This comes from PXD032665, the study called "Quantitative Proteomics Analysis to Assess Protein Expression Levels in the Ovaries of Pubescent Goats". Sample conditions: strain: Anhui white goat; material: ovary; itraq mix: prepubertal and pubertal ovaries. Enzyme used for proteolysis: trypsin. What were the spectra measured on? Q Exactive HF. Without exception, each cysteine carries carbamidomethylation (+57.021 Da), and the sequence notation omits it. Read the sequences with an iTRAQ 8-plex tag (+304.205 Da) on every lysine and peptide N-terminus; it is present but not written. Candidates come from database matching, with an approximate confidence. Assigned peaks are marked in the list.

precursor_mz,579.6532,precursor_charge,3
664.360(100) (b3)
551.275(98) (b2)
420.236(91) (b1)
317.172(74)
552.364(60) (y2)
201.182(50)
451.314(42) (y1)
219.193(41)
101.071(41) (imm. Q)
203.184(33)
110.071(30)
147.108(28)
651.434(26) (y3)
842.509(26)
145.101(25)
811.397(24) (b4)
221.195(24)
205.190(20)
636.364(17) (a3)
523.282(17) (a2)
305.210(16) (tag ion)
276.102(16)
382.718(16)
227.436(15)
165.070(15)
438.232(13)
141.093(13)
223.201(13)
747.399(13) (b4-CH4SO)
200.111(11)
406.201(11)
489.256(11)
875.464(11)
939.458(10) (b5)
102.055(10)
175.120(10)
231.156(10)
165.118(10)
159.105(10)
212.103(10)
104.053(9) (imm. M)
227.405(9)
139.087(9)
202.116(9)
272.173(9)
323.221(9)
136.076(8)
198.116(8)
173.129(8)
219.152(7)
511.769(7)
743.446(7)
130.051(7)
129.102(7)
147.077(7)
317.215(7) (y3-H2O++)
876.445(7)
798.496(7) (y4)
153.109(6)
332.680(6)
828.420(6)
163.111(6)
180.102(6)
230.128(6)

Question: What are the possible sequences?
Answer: DMLM[+15.9949]QFVTK - 0.99

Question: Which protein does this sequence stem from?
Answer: Dynamin-2 (DNM1, A0A452F553), residues 160 to 168; number of other genes with the same peptide: 9.